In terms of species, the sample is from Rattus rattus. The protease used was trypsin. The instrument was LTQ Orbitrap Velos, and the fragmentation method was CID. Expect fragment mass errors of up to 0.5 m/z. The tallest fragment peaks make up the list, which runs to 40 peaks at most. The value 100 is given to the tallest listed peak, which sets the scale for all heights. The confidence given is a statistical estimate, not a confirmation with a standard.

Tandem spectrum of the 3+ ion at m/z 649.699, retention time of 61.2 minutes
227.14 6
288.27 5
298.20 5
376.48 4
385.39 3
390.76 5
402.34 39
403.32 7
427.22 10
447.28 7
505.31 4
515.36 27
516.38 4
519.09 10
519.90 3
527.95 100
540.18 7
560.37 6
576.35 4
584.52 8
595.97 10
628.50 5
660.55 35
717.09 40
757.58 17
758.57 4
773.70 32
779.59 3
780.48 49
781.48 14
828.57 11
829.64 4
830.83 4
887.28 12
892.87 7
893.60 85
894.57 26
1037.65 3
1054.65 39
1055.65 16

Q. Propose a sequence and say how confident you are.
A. [iTRAQ8plex]-AEAGFLPEAELLNLR
Confidence in the match: 99%

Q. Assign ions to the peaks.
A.
| m/z | ion |
|---|---|
| 288.27 | y2 |
| 402.34 | y3 |
| 403.32 | y3 M+1 |
| 505.31 | b2 |
| 515.36 | y4 |
| 516.38 | y4 M+1 |
| 519.09 | y9-18^2+ |
| 527.95 | y9^2+ |
| 560.37 | b8^2+ |
| 576.35 | b3 |
| 584.52 | y10^2+ |
| 595.97 | b9^2+ |
| 628.50 | y5 |
| 660.55 | b10^2+ |
| 717.09 | b11^2+ |
| 757.58 | y6 |
| 758.57 | y6 M+1 |
| 773.70 | b12^2+ |
| 780.48 | b5 |
| 781.48 | b5 M+1 |
| 828.57 | y7 |
| 829.64 | y7 M+1 |
| 887.28 | b14^2+ |
| 893.60 | b6 |
| 894.57 | b6 M+1 |
| 1037.65 | y9-17 |
| 1054.65 | y9 |
| 1055.65 | y9 M+1 |